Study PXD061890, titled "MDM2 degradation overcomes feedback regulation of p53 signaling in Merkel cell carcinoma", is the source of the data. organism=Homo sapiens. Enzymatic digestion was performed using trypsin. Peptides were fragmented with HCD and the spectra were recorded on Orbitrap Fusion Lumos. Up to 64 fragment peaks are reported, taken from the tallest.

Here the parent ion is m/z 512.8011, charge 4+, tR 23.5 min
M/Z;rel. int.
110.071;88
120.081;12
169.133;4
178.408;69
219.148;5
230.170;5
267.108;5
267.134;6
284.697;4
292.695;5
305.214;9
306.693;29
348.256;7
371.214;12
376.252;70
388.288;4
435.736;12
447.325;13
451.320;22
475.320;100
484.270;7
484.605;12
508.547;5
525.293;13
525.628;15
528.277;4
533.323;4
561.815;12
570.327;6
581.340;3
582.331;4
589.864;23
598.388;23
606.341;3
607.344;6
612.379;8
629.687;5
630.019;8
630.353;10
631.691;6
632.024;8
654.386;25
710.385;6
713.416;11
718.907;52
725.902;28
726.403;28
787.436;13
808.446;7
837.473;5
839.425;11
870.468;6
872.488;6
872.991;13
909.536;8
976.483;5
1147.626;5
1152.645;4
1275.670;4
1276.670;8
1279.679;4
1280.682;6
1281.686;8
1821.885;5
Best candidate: (tmtpro)-AVHEEIRPVDFK(tmtpro)
ID confidence: 0.99
Theoretical neutral mass: 2047.1712 Da
Share of listed intensity explained: 73%
Bond coverage: 10 of 11
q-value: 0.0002
Species: Homo sapiens
Residues the ladder does not order: P8-V9
Fragment annotation: b2 at 475.320; imm H at 110.071; b1 at 376.252; y9++ at 718.907; b3++ at 306.693; b10++ isotope at 726.403; b10++ at 725.902; y8++ at 654.386; y7++ at 589.864; y2 at 598.388; y1 at 451.320; y10+++ isotope at 525.628; y10++ at 787.436; y10+++ at 525.293; a2 at 447.325; b4++ at 371.214; b7-NH3++ at 561.815; b5++ at 435.736; imm F at 120.081; b10+++ isotope at 484.605; y3 at 713.416; whole tag at 305.214; y5 at 909.536; b3 at 612.379; b10+++ at 484.270; a1 at 348.256; b5 at 870.468; b7++ at 570.327; internal-HE at 267.108; p-NH3++++ at 508.547; y6++ at 533.323; internal-EEIR at 528.277